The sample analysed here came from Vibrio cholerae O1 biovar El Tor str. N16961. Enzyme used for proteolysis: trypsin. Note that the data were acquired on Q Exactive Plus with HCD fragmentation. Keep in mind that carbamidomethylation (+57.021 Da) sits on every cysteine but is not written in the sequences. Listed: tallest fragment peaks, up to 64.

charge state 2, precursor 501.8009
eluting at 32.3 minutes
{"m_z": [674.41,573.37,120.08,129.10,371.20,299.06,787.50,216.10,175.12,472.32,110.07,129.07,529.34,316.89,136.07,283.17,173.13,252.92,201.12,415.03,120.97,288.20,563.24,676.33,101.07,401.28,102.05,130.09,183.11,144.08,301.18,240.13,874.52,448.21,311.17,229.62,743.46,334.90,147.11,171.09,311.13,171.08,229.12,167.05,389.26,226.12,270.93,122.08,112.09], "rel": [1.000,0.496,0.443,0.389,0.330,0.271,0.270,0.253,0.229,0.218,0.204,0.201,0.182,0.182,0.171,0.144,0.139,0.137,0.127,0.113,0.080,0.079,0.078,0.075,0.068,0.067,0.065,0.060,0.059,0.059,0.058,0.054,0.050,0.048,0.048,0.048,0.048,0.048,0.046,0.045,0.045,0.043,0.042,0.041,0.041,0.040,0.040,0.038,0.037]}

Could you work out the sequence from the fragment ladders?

The precursor ion at m/z 501.8009 carries charge 2+, so its neutral mass is 1001.587 Da.

From the C-terminus, the y series, with water plus one proton (19.018) as its origin:
y1 175.12: +156.10 = R
y2 288.20: +113.08 = L/I
y3 401.28: +113.08 = L/I
y4 472.32: +71.04 = A
y5 573.37: +101.05 = T
y6 674.41: +101.04 = T
y7 787.50: +113.09 = L/I
y8 874.52: +87.02 = S
MH+ exceeds the last y ion by 128.07, corresponding to maybe Q, or A + G; order not shown

The b ladder begins at 1.007 (a proton) and is read from the N-terminus:
b ion 129.07: +128.06 = maybe Q, or A + G; order not shown
b ion 216.10: +87.03 = S

Sequence with mass gaps: [128.06 Da]SLTTALLR. Leu and Ile weigh the same, so both are written L.

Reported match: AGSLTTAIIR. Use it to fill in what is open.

128.06 Da is AG, whose residues add up to 128.059.
Whole peptide: calculated 1001.587 Da, measured 1001.587.

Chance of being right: 99%
Annotated peaks:
y1 175.12
y2 288.20
y3 401.28
y4 472.32
y5 573.37
y6 674.41
y7 787.50
y8 874.52
b2 129.07
b3 216.10
b4-H2O 311.17
a2 101.07
int(SL-CO) 173.13
int(SL-H2O) 183.11
int(SL) 201.12
imm R-NH3 112.09